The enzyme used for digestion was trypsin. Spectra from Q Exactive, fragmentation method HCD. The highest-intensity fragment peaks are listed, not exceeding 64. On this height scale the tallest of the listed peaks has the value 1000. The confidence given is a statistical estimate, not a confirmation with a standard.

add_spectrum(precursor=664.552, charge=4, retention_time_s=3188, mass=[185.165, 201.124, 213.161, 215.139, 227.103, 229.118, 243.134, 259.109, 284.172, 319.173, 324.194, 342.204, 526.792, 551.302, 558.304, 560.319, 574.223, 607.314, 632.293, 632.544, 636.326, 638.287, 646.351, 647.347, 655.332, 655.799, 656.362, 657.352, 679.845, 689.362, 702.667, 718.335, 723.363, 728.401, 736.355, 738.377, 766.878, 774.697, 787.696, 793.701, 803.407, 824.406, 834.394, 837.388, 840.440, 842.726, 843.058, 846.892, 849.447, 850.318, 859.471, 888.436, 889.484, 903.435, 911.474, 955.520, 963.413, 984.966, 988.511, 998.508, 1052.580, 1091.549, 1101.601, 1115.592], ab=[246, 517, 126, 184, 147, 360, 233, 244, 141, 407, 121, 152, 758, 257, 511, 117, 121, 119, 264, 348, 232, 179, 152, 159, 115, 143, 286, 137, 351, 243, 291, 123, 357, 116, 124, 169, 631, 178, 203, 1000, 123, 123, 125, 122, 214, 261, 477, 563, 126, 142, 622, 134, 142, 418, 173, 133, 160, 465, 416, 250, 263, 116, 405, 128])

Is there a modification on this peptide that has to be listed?
Yes, specifically acetylation on the N-terminus and carbamidomethylation on C9.

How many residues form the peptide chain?
Length: 23 residues.

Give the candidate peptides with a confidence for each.
#1 [Acetyl]-SFGSEHYLC[Carbamidomethyl]SSSSYRKVFGDGSR 99%

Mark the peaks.
319.173 = y3; 638.287 = y6; 636.326 = y11++; 679.845 = y12++; 723.363 = y13++; 766.878 = y14++; 846.892 = y15++; 903.435 = y16++; 984.966 = y17++; 702.667 = y18+++; 774.697 = y20+++; 793.701 = y21+++; 842.726 = y22+++; 632.293 = y22++++; 963.413 = b8; 259.109 = b2-H2O; 632.544 = y22++++ M+1; 843.058 = y22+++ M+1